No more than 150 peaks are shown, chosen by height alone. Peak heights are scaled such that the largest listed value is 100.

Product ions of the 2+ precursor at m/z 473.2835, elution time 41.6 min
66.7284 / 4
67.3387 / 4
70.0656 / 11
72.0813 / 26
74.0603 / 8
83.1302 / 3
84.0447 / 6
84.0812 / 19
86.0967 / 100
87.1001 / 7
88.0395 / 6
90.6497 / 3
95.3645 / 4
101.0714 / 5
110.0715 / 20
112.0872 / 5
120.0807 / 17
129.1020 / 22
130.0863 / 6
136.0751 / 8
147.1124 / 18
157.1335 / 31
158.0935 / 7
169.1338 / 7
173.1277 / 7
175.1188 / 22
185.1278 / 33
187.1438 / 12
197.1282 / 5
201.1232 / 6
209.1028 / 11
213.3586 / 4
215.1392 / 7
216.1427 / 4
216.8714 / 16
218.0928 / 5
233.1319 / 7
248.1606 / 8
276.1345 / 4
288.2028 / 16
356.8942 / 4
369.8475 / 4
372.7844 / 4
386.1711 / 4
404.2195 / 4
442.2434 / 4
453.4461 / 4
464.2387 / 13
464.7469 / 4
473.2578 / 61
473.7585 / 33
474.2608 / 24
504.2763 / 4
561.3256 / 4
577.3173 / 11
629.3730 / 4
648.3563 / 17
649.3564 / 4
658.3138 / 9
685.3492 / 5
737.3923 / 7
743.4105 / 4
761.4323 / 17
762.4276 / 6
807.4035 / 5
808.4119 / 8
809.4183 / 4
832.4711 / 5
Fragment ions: 147.11 (y1 +K), 248.16 (y2 +T), 464.24 (y4 +SE), 577.32 (y5 +I), 648.36 (y6 +A), 761.43 (y7 +L), 832.47 (y8 +A), 185.13 (b2 +LA), 129.10 (y1-H2O), 130.09 (y1-NH3), 157.13 (a2), 74.06 (Imm-T), 84.04 (Imm-E-H2O), 84.08 (Imm-K-NH3), 86.10 (Imm-L/I), 87.10 (Imm-L/I M+1), 649.36 (y6 M+1)
Assignment: LALAISETK (prob. 99%)
Modifications: none; Chemical formula: C42H76N10O14; Calculated mass: 944.5542 Da; Precursor mass error: -1.9 ppm; Intensity explained: 41%; Bonds covered: 7 of 8; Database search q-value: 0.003; Protein match: phosphoserine transaminase (CAUS1442_LOCUS12577, A0A7S0F4M4); Protein positions: 42-50; Taxon: Craspedostauros australis; Precursor neutral mass: 944.552 Da; Stretches of unproven order: S6-E7

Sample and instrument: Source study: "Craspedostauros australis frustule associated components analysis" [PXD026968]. The sample was obtained from Craspedostauros australis. Experimental condition: material: frustule (cell wall) extract. Proteolysis: trypsin. MS used: Q Exactive HF.